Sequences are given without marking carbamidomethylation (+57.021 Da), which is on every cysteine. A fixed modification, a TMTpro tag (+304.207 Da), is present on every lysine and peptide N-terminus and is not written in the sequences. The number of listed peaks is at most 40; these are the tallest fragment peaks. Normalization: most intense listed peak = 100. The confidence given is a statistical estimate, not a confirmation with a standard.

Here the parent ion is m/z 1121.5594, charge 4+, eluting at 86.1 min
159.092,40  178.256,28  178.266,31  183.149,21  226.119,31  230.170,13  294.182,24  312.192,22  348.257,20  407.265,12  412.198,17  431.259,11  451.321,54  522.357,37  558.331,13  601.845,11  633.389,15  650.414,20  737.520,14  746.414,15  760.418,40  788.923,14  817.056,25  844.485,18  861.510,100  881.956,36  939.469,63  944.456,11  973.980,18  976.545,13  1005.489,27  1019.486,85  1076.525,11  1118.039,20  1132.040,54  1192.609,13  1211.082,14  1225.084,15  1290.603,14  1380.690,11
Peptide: KFCASGPYGGEDCPQWMVPITISTSEDPNQAK
Posterior probability: 99%
Mods: only the fixed ones
Share of listed intensity explained: 75%
Bond coverage: 18 of 31
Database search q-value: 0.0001
Protein: Puromycin-sensitive aminopeptidase (Npepps, Q11011)
Protein positions: 526-557
Observed mass: 4482.208 Da
Fragment assignments: 861.510: y5, 1019.486: b13^2, 939.469: b12^2, 451.321: y1, 1132.040: b15^2, 159.092: immonium W, 760.418: b8^2, 522.357: y2, 881.956: b11^2, 226.119: internal-PQ, 294.182: internal-PIT-H2O, 312.192: internal-PIT, 650.414: y3, 844.485: y5-NH3, 412.198: internal-PQW, 633.389: y3-NH3, 1225.084: b16^2, 737.520: b1, 1290.603: b17^2, 788.923: b9^2, 558.331: b4^2, 1192.609: y8, 976.545: y6, 1380.690: y10, 431.259: y5^2, 601.845: b5^2

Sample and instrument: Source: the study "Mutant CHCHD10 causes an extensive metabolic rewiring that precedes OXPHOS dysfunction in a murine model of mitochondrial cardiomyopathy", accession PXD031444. In terms of species, the sample is from Mus musculus. The sample: material: heart. The peptides come from proteins digested with trypsin. Run on Orbitrap Fusion Lumos, fragmented with HCD.